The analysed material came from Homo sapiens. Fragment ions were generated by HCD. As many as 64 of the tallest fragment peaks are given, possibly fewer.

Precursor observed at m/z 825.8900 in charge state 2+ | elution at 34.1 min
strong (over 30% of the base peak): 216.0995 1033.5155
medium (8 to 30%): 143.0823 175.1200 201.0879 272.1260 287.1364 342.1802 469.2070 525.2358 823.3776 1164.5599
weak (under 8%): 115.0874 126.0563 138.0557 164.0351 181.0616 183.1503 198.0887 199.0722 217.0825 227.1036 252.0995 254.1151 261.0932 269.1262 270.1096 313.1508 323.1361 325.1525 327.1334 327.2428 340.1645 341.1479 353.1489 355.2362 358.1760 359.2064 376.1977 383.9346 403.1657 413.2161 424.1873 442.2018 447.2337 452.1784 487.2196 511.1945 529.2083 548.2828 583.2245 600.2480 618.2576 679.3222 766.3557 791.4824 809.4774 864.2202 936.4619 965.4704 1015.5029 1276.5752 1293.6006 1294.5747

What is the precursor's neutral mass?
From (m/z − 1.00728) × 2 we get 1649.765 Da.

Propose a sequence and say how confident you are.
SQAAEMPIGSMTASNR
Confidence: 0.99

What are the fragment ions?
{"115.0874": "internal AA-CO", "143.0823": "internal AA", "175.1200": "y1", "198.0887": "b2-H2O", "199.0722": "b2-NH3", "201.0879": "internal AE", "216.0995": "b2", "254.1151": "internal AAE-H2O", "261.0932": "internal EM", "269.1262": "b3-H2O", "270.1096": "b3-NH3", "272.1260": "internal AAE", "287.1364": "b3", "340.1645": "b4-H2O", "341.1479": "b4-NH3", "358.1760": "b4", "376.1977": "y3", "403.1657": "internal AAEM", "447.2337": "y4", "469.2070": "b5-H2O", "487.2196": "b5", "548.2828": "y5", "600.2480": "b6-H2O", "618.2576": "b6", "679.3222": "y6", "766.3557": "y7", "823.3776": "y8", "936.4619": "y9", "1015.5029": "y10-H2O", "1033.5155": "y10", "1164.5599": "y11", "1276.5752": "y12-NH3", "1293.6006": "y12"}

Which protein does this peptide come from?
Zinc transporter ZIP12 (SLC39A12, Q504Y0), residues 517 to 532.